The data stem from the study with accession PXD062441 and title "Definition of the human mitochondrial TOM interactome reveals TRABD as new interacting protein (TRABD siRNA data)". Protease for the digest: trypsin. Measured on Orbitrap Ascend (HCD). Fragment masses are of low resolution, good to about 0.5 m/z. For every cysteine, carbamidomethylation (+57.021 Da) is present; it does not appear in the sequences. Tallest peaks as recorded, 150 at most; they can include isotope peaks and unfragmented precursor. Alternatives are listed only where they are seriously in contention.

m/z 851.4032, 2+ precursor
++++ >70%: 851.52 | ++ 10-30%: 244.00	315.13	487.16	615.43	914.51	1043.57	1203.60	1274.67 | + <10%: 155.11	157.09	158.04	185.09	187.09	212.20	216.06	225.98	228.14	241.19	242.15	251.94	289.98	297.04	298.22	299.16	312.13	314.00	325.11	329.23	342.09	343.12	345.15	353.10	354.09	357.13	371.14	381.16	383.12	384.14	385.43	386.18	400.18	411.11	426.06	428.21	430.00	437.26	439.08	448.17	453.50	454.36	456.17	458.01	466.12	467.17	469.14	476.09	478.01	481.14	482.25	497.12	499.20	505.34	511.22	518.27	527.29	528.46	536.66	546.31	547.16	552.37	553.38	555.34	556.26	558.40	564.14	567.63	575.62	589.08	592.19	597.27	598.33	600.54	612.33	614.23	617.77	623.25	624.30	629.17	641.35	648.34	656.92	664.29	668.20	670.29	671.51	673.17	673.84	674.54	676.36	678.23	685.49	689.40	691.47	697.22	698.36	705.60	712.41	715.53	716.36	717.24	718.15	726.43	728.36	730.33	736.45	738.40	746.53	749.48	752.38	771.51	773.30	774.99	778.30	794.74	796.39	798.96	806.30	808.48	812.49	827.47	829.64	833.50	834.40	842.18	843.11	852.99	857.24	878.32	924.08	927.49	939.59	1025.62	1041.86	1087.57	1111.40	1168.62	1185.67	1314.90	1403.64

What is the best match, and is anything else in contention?
ALNEACESVIQTACK[+8.0142] - secure

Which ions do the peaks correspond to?
y1 155.11
a2 157.09
b2 185.09
b3 299.16
y2 315.13
y3 386.18
a4 400.18
b4-NH3 411.11
b4 428.21
b5-H2O 481.14
b5-NH3 482.25
y4 487.16
b5 499.20
y5-H2O 597.27
y5 615.43
b6-H2O 641.35
y6 728.36
y7 827.47
y8 914.51
y9 1043.57
b10 1087.57
y10 1203.60
y11 1274.67
y12 1403.64

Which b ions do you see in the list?
b2, b3, b4, b5 and b10.

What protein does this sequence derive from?
Golgi apparatus protein 1 (GLG1, Q92896), residues 502 to 516.

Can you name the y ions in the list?
y1, y2, y3, y4, y5, y6, y7, y8, y9, y10, y11 and y12.